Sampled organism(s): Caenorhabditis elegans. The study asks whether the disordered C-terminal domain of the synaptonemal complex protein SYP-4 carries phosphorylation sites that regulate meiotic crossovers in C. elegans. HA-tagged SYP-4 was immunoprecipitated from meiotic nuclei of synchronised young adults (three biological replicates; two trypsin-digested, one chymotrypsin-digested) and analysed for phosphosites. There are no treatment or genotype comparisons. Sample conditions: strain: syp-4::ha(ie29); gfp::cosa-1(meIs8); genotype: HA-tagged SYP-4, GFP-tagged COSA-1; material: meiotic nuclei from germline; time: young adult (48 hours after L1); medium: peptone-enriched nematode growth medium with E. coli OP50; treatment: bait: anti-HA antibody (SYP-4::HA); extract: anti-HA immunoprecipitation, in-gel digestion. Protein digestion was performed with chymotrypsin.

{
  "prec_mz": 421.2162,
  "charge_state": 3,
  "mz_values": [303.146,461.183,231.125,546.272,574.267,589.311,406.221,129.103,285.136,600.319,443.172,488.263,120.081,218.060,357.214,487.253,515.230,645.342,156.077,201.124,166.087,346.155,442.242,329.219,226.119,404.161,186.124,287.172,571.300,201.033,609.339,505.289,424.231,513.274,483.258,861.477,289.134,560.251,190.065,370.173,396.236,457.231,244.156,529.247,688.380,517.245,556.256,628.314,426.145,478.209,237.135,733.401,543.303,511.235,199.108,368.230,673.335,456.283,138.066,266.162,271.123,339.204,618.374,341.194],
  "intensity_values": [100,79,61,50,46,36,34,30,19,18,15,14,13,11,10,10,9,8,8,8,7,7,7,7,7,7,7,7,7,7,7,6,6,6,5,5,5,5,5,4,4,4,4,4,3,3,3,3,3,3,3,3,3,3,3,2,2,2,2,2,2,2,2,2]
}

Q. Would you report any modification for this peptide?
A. Yes: carbamidomethylation on C2.

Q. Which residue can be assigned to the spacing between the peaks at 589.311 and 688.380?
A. Gap 99.069: valine (V), residue mass 99.068.

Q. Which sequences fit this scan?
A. GC(cam)KDIVTGKHF
ID confidence: 0.99

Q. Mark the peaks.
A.
166.09: y1
303.15: y2
488.26: y4
589.31: y5
688.38: y6
218.06: b2
346.16: b3
461.18: b4
574.27: b5
673.34: b6
285.14: y2-H2O
571.30: y5-H2O
443.17: b4-H2O
556.26: b5-H2O
190.07: a2
546.27: a5
645.34: a6
186.12: internal-GK
201.12: internal-VT
266.16: internal-KH
287.17: internal-TGK
289.13: internal-C(cam)K
357.21: internal-KDI
404.16: internal-C(cam)KD
424.23: internal-TGKH
456.28: internal-KDIV
517.25: internal-C(cam)KDI
120.08: imm. F

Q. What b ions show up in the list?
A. b2, b3, b4, b5 and b6.

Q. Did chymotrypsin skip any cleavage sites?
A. No missed sites.

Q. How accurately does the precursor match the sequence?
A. We calculate m/z 421.2168, so the error is -1.4 ppm.

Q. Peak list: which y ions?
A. y1, y2, y4, y5 and y6.